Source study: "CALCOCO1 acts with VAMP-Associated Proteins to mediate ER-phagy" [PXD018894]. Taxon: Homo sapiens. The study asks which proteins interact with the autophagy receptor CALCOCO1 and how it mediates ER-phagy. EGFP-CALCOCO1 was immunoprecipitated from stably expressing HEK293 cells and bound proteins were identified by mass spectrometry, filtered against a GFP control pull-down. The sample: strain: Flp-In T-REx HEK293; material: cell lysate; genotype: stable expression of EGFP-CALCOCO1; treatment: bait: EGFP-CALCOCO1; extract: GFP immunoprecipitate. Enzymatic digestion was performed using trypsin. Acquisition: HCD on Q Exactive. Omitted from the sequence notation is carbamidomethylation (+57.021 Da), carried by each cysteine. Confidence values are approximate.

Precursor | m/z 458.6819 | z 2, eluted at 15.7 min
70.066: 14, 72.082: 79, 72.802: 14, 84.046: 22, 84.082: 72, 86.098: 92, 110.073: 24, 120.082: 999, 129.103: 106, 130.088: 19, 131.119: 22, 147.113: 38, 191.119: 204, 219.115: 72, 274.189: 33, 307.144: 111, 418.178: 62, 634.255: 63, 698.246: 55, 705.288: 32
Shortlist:
- FADM[+15.9949]ECK (95%)
Error: +2.8 ppm
Explained intensity: 87%
Backbone bonds with an ion: 3 of 6
Source protein: Pre-mRNA-splicing factor SYF1 (XAB2, Q9HCS7)
Location: 671-677
Taxon: Homo sapiens
Measured neutral mass: 915.349 Da
Stretches of unproven order: F1-A2, D3-E5
Marked peaks: 84.046: Imm-E-H2O, 84.082: Imm-K-NH3, 120.082: Imm-F, 129.103: y_1-H2O, 130.088: y_1-NH3, 147.113: y_1, 191.119: a_2, 219.115: b_2, 307.144: y_2, 418.178: y_3-H2O, 634.255: y_5-CH4SO, 698.246: y_5, 705.288: y_6-CH4SO